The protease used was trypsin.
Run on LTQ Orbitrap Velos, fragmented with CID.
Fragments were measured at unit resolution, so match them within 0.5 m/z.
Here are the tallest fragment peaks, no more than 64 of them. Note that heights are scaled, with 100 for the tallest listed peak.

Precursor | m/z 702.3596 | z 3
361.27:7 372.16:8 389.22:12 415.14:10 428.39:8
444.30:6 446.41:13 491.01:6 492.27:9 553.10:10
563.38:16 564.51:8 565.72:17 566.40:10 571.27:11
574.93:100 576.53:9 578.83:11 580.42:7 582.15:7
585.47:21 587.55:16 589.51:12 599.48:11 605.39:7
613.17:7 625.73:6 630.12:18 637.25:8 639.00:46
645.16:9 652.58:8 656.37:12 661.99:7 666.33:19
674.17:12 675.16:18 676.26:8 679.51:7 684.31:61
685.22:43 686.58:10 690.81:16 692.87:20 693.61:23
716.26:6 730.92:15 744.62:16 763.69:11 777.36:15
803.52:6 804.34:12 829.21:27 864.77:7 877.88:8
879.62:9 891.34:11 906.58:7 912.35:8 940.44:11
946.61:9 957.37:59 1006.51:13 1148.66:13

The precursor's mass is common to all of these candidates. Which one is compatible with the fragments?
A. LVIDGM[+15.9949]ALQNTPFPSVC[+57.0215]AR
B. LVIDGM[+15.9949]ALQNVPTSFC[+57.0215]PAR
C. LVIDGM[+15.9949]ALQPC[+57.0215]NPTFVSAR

Choice C, LVIDGM[+15.9949]ALQPC[+57.0215]NPTFVSAR. b and y ions that find a matching peak: 10 for A, 10 for B and 15 for C.

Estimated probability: 90%
Fragment matches:
y7	777.36
y7++	389.22
y8	891.34
y8++	446.41
y10	1148.66
y10++	574.93
y11++	639.00
y13++	730.92
y14++	804.34
b6	645.16
b7	716.26
b9	957.37
b14++	763.69
b16-H2O++	877.88
y4-NH3 or b8++	415.14